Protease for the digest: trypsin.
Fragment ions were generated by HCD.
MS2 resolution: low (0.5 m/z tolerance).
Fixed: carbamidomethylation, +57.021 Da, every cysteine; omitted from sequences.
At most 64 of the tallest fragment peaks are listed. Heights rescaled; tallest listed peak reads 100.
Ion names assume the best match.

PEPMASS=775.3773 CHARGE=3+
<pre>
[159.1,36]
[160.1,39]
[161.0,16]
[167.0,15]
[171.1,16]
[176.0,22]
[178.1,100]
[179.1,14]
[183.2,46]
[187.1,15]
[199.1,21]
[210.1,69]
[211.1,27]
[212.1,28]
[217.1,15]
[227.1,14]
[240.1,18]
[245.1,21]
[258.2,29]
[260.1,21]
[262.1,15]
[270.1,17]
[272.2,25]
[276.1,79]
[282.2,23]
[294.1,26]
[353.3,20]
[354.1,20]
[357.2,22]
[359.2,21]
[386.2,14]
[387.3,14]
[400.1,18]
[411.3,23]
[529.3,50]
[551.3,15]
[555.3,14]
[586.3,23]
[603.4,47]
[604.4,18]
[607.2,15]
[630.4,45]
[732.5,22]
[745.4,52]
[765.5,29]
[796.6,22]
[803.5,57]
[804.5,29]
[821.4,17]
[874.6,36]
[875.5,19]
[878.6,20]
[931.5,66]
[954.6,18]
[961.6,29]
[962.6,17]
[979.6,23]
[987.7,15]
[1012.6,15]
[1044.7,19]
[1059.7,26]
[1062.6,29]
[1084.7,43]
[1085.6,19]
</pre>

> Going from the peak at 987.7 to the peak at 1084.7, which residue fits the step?
The difference is 97.0, which corresponds to proline (P), residue mass 97.1.

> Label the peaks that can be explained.
603.4 [y5], 732.5 [y6], 803.5 [y7], 874.6 [y8], 987.7 [y9], 1084.7 [y10], 551.3 [b6], 765.5 [b8], 878.6 [b9], 979.6 [b10], 258.2 [y2-18], 1062.6 [b11-18], 276.1 [y2 or b6(2+)], 604.4 [y5 M+1], 804.5 [y7 M+1], 875.5 [y8 M+1], 1085.6 [y10 M+1]

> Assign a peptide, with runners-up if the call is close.
AVAGDHVDLTTCPLAAEAQQEK - almost certain

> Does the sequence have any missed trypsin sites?
None present.